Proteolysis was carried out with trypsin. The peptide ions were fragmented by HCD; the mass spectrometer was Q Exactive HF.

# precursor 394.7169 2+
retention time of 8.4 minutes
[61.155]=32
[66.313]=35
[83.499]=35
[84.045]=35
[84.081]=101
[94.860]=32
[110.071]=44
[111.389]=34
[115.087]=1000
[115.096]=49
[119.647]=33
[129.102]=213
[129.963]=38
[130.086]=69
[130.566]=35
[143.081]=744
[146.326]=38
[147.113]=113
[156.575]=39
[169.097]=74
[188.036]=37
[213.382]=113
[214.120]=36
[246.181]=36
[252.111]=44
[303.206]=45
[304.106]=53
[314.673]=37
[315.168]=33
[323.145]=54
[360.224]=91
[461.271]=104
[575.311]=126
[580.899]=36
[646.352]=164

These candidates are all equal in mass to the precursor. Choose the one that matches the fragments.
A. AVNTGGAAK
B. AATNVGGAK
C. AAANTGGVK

Option: C; peptide: AAANTGGVK. b and y ions that find a matching peak: 1 for A, 3 for B and 9 for C.

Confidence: 0.99
Fragment annotation: 84.081 -> immonium K-17; 115.087 -> a2; 129.102 -> y1-18; 130.086 -> y1-17; 143.081 -> b2; 147.113 -> y1; 214.120 -> b3; 246.181 -> y2; 303.206 -> y3; 314.673 -> y7-18^2+; 315.168 -> y7-17^2+; 360.224 -> y4; 461.271 -> y5; 575.311 -> y6; 646.352 -> y7